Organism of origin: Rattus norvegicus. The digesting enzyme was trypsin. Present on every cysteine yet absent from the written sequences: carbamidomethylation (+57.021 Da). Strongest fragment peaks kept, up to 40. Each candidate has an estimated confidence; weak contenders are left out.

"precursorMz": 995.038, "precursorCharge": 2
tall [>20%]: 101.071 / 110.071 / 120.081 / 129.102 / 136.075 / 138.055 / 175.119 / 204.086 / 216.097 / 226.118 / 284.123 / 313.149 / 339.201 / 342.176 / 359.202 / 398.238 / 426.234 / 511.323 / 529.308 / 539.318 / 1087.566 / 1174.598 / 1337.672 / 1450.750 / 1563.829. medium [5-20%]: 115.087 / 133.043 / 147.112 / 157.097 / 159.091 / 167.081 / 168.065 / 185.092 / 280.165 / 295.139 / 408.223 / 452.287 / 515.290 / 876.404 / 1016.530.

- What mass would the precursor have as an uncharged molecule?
  Applying (m/z − 1.00728) × 2 yields 1988.061 Da.

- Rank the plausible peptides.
  #1 SPQLLIYSATSLADGIPSR: near certain

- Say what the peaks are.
  101.071 is imm. Q | 136.075 is imm. Y | 157.097 is a2 | 167.081 is b2-H2O | 175.119 is y1 | 185.092 is b2 | 226.118 is int PQ | 295.139 is b3-H2O | 313.149 is b3 | 339.201 is int PQL | 342.176 is y3-NH3 | 359.202 is y3 | 398.238 is a4 | 408.223 is b4-H2O | 426.234 is b4 | 452.287 is int PQLL | 511.323 is a5 | 529.308 is y5 | 539.318 is b5 | 1016.530 is y10 | 1087.566 is y11 | 1174.598 is y12 | 1337.672 is y13 | 1450.750 is y14 | 1563.829 is y15

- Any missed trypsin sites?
  Missed sites: 0.

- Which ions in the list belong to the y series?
  y1, y3, y5, y10, y11, y12, y13, y14 and y15.

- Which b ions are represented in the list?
  b2, b3, b4 and b5.